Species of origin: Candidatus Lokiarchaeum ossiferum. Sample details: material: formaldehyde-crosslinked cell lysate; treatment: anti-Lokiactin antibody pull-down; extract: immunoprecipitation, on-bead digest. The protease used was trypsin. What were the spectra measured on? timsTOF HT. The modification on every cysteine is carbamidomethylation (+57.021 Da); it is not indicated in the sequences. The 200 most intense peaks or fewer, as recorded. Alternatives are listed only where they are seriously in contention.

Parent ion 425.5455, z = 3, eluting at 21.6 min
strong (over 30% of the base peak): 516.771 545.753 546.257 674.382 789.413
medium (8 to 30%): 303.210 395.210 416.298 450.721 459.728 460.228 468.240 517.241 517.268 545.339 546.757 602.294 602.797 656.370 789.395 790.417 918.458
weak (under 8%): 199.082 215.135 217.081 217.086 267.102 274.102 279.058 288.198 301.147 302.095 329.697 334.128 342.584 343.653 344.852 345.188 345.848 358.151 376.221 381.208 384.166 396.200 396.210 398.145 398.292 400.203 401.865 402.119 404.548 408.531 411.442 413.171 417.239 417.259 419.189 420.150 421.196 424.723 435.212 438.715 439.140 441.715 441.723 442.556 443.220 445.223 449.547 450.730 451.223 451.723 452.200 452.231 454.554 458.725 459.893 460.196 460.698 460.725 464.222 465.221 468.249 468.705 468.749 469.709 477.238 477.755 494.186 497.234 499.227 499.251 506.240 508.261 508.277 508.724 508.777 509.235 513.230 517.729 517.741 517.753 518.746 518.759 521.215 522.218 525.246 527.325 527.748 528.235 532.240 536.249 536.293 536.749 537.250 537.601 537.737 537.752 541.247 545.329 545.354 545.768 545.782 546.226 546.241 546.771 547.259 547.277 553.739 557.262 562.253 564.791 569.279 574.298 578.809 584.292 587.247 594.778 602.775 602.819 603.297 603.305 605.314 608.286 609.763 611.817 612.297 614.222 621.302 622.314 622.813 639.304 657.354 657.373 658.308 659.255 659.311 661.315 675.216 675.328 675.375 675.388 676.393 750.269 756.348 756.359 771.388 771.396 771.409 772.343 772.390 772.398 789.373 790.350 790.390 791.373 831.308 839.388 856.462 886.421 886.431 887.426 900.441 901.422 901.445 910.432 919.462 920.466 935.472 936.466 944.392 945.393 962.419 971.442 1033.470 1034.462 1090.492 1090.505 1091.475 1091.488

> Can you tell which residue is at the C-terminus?
Lysine, i.e. K.

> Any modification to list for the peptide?
No, none.

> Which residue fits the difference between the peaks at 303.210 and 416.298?
The two peaks differ by 113.088; this matches leucine or isoleucine (L/I), residue mass 113.084.

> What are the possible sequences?
ALGDEDEEIRK
Conf.: 99%

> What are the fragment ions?
y2 = 303.210, y3 = 416.298, y4 = 545.339, y5 = 674.382, y6 = 789.413, y6++ = 395.210, y7 = 918.458, y7++ = 459.728, y8 = 1033.470, y8++ = 517.241, y9 = 1090.505, y9++ = 545.753, y10++ = 602.294, y10+++ = 401.865, y4-H2O = 527.325, y5-H2O = 656.370, y5-NH3 = 657.354, y6-H2O = 771.396, y6-NH3 = 772.390, y7-H2O = 900.441, y7-NH3 = 901.422, y7-H2O++ = 450.721, y8-NH3++ = 508.724, y9-H2O++ = 536.749, y7-H2O++ iso1 = 451.223, y7-H2O++ iso2 = 451.723, y7++ iso1 = 460.228, y8++ iso1 = 517.741, y9-H2O++ iso1 = 537.250, y10++ iso1 = 602.797, y10++ iso2 = 603.297, y10++ iso2 = 603.305, y5-H2O iso1 = 657.373, y6 iso1 = 790.417, y7-H2O iso1 = 901.445, y7 iso1 = 919.462, y7 iso2 = 920.466